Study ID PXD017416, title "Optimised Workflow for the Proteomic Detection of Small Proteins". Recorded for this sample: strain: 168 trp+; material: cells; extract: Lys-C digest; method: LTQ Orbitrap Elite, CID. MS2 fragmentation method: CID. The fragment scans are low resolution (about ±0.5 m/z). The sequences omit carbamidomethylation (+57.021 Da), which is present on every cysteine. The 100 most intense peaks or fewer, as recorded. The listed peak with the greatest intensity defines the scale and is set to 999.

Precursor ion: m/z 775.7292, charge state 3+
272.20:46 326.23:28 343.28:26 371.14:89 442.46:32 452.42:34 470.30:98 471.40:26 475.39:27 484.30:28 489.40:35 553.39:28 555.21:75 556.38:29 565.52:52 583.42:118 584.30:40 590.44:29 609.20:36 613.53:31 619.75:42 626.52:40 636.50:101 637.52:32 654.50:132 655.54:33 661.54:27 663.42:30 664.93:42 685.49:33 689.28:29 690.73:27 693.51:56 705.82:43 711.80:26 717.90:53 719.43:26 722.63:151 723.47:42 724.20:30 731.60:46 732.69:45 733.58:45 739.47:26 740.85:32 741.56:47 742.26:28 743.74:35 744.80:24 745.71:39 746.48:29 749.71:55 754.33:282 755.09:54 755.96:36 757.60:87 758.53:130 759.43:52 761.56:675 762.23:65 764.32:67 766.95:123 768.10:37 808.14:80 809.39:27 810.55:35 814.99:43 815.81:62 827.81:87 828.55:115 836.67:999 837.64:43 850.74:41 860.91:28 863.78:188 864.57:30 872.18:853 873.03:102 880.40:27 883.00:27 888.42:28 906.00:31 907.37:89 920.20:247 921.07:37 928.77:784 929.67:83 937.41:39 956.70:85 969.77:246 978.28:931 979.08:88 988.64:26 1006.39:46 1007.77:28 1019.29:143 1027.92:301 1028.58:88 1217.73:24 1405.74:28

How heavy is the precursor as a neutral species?
First m/z − 1.00728, then × 3: 2324.166 Da.

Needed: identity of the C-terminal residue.
K, that is, lysine.

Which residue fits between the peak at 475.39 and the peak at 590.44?
Observed 115.05, residue mass 115.03, matched to aspartate (D).

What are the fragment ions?
y4 475.39, y5 +D 590.44, y12^2 664.93, y13^2 +D 722.63, y14^2 +K(+43.01) 808.14, y15^2 +G 836.67, y16^2 +A 872.18, y17^2 +L 928.77, y18^2 +V 978.28, y19^2 +V 1027.92, b4 371.14, b5 +V 470.30, b7 +LA 654.50, b12 1217.73, b14 +MG 1405.74, b19^2 1019.29, b7-H2O 636.50, b6 or y11^2 583.42, b5 isotope 471.40, b7-H2O isotope 637.52, b7 isotope 655.54

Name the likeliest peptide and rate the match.
TGLVVLAGK(+43.01)DYGMGSSRDWAAK
Match probability: 90%

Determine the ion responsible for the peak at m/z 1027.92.
m/z 1027.92 is due to y19^2, that is, the last 19 residues (VVLAGKDYGMGSSRDWAAK), charge 2+.